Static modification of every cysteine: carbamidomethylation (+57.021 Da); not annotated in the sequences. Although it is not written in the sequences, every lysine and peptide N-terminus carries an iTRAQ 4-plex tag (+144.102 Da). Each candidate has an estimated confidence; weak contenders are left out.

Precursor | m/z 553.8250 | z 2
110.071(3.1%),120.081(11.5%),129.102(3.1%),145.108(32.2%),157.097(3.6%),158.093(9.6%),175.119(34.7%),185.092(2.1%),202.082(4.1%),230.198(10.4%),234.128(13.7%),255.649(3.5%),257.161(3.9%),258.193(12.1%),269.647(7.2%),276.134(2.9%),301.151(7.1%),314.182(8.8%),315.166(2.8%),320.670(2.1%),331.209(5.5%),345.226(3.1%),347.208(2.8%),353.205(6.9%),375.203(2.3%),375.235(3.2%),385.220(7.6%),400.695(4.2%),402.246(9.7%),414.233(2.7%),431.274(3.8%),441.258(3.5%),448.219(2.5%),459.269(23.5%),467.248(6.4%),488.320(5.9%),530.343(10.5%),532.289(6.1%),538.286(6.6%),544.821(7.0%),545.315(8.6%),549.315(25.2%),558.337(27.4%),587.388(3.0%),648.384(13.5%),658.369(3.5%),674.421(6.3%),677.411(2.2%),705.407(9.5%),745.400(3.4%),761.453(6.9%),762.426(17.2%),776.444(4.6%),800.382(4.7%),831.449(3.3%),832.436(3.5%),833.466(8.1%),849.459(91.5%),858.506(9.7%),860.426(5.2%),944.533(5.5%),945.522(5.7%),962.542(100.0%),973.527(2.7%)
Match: LSNVFAGVR
Confidence: 99%
Explained intensity: 66%
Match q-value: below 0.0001
Protein match: Hormone-sensitive lipase (Lipe, P54310)
Residues: 33-41
Protein's organism: Mus musculus
Ion assignments:
120.081: imm. F
129.102: int. GV-CO
145.108: cleaved tag
157.097: int. GV
158.093: y1-NH3
175.119: y1
202.082: int. SN
230.198: a1
257.161: y2-NH3
258.193: b1
276.134: int. FAG
301.151: int. SNV
314.182: y3-NH3
331.209: y3
345.226: b2
375.203: int. VFAG
385.220: y4-NH3
402.246: y4
431.274: a3
441.258: b3-H2O
448.219: int. SNVF
459.269: b3
530.343: a4
532.289: y5-NH3
544.821: parent-H2O^2+
545.315: parent-NH3^2+
549.315: y5
558.337: b4
648.384: y6
677.411: a5
705.407: b5
745.400: y7-NH3
762.426: y7
776.444: b6
831.449: y8-H2O
832.436: y8-NH3
833.466: b7
849.459: y8

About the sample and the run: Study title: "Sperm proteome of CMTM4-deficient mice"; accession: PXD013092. Sample organism: Mus musculus. Sample details: material: sperm; itraq mix: Cmtm4 knockout and wild type. Proteolysis: trypsin. Spectra from Q Exactive.